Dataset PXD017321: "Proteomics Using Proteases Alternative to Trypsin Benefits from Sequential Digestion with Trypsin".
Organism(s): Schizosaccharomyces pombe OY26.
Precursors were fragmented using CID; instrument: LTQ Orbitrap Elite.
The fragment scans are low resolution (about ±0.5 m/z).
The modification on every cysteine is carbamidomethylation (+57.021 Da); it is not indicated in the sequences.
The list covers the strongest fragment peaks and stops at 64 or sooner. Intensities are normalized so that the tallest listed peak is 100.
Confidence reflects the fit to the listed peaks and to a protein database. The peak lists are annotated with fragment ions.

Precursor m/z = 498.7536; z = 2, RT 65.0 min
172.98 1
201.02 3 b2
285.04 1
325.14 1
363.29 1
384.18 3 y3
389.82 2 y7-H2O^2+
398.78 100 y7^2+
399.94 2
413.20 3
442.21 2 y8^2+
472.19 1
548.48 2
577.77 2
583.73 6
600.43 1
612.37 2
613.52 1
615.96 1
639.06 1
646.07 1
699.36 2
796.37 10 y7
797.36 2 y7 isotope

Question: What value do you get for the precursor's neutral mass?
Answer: With 1.00728 as the proton mass, (m/z − 1.00728) × 2 = 995.493 Da.

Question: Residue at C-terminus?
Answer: Glutamate, written E.

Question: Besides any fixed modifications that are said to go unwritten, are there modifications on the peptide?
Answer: No reportable modification.

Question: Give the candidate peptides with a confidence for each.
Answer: LSPSIDVHE [99%]

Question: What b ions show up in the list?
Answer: b2.